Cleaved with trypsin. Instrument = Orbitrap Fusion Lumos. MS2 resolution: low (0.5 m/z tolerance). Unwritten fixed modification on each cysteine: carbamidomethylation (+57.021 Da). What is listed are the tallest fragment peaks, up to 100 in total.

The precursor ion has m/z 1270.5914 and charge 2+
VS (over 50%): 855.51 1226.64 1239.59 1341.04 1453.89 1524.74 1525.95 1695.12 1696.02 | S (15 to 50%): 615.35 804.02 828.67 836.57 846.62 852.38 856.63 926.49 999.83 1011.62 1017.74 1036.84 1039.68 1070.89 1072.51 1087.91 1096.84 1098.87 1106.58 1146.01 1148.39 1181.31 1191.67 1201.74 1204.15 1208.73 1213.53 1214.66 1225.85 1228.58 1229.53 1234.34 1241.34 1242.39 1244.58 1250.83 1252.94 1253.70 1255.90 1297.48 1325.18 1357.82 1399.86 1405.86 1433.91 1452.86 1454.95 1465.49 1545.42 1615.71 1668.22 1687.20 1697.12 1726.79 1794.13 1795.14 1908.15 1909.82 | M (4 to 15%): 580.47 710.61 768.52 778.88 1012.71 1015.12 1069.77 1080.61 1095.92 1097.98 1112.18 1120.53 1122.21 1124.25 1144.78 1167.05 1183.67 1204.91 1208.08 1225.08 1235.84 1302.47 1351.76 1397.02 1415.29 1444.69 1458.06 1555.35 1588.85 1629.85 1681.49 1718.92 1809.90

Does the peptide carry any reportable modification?
No, none to report.

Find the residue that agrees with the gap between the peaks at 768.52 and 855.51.
The gap amounts to 86.99; the matching residue is serine (S) at residue mass 87.03.

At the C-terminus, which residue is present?
Arginine, written R.

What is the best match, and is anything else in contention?
EFQDLNVGLALDEGLASEGDEYR (secure)

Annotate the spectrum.
b5-H2O	615.35
y6	768.52
b7-H2O	828.67
b7	846.62
y7	855.51
y7 M+1	856.63
y8	926.49
b9-NH3	999.83
y9	1039.68
b10-H2O	1069.77
b10	1087.91
y10	1096.84
y10 M+1	1097.98
y11-NH3	1208.73
y11	1225.85
y12	1341.04
y13	1453.89
y13 M+1	1454.95
y14	1524.74
y16	1695.12
y16 M+1	1696.02
y17	1794.13
y17 M+1	1795.14
y18	1908.15

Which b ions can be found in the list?
b7 and b10.

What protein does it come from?
N-acyl-aliphatic-L-amino acid amidohydrolase (SELMODRAFT_406809, D8R304), residues 185 to 207; number of other genes with the same peptide: 1.